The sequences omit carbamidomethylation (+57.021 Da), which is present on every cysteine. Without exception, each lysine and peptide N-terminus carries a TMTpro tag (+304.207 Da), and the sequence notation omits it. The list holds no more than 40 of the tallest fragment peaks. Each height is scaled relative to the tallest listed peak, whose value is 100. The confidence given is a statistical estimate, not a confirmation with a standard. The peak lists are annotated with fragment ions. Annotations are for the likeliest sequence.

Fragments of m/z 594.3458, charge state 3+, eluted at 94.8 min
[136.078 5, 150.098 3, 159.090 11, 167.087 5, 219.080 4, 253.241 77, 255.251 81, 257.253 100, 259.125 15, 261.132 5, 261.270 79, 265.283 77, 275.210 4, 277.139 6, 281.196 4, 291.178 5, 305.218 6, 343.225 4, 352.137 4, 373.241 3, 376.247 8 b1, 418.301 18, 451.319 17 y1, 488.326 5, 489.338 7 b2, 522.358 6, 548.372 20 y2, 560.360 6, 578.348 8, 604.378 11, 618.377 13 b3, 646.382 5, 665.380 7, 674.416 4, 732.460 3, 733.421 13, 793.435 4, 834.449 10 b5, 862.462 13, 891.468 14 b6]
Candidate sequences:
1. ALETDGVSGVPK	90%
Monoisotopic mass: 1780.0228 Da
Mass error: -4.0 ppm
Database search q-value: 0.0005
Observed mass: 1780.016 Da
Order not fixed by the main ion series: T4-D5, V7-V10

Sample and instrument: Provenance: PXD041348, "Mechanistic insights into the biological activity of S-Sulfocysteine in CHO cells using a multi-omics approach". The specimen is from Cricetulus griseus. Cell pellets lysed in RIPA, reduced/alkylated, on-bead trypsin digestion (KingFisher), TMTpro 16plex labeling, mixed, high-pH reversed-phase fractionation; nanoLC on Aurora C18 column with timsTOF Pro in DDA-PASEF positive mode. Sample conditions: run type: fraction series; strain: CHO-K1 GS; material: cells; extract: tryptic peptides, high pH reversed-phase fraction; fraction: fraction 2. For digestion, trypsin was used. The measurements were made on timsTOF Pro.